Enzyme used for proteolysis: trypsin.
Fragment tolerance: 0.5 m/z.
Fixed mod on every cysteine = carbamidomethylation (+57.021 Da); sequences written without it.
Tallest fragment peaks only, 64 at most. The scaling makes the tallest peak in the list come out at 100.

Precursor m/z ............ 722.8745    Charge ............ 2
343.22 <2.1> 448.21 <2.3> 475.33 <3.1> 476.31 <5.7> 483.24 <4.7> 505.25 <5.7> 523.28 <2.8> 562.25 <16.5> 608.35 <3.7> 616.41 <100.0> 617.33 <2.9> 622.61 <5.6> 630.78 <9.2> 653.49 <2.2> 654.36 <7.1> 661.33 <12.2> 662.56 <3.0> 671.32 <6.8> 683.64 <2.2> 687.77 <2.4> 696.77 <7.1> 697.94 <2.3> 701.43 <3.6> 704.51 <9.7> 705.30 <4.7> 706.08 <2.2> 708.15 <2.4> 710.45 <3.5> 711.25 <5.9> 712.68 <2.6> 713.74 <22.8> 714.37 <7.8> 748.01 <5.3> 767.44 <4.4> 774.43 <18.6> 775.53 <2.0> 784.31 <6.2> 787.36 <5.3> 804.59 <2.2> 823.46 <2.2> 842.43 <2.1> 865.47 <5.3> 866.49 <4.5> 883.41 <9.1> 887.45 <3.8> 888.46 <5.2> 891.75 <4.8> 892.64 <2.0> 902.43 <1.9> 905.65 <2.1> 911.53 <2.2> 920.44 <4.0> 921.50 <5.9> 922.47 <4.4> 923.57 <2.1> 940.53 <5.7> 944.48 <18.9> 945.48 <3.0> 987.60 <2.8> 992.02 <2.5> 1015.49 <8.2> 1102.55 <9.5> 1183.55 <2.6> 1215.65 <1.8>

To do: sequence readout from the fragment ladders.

The precursor ion at m/z 722.8745 carries charge 2+, so its neutral mass is 1443.734 Da.

y ladder (C-terminus first), start = water + proton (19.018):
y? 448.21: +429.19 = an unassigned stretch
y? 505.25: +57.04 = G
y? 562.25: +57.00 = G
y? 661.33: +99.08 = V
y? 774.43: +113.10 = L/I
y? 887.45: +113.02 = L/I
y? 944.48: +57.03 = G
y? 1015.49: +71.01 = A
y? 1102.55: +87.06 = S
y? 1215.65: +113.10 = L/I
Mass difference, last y ion to MH+: 229.09 = a gap (could be D + N, or K/Q + T, in either order)

b fragments, read from the N-terminus, starting with one proton (1.007):
b? 343.22: +342.21 = a gap (could be R + W, in either order)
b? 671.32: +328.10 = an unassigned stretch
b? 784.31: +112.99 = L/I
b? 883.41: +99.10 = V
b? 940.53: +57.12 = G
b? 1183.55: +243.02 = a gap (could be D + K/Q, or E + N, or G + W, or R + S, in either order)
From the last b ion up to MH+ less water: 243.18 = a gap (could be D + K/Q, or E + N, or G + W, or R + S, in either order)

Across the two ladders, b 1183.55 to the complement of y 448.21: 186.01 = W

From these steps alone: [229.09]LSAGLLVGGW[243.18]. Read L as L or I.

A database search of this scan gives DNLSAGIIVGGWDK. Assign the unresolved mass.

Gap 229.09 -> DN (229.070)
Gap 243.18 -> DK (243.122)
Peptide mass: 1443.736 Da (calculated).

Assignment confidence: firm
Ions assigned:
m/z 343.22: b3
m/z 448.21: y3
m/z 483.24: b5-18
m/z 505.25: y4
m/z 562.25: y5
m/z 608.35: y12^2
m/z 654.36: b7-17
m/z 661.33: y6
m/z 671.32: b7
m/z 713.74: prec-18^2
m/z 767.44: b8-17
m/z 774.43: y7
m/z 775.53: y7 iso1
m/z 784.31: b8
m/z 865.47: b9-18
m/z 883.41: b9
m/z 887.45: y8
m/z 940.53: b10
m/z 944.48: y9
m/z 945.48: y9 iso1
m/z 1015.49: y10
m/z 1102.55: y11
m/z 1183.55: b12
m/z 1215.65: y12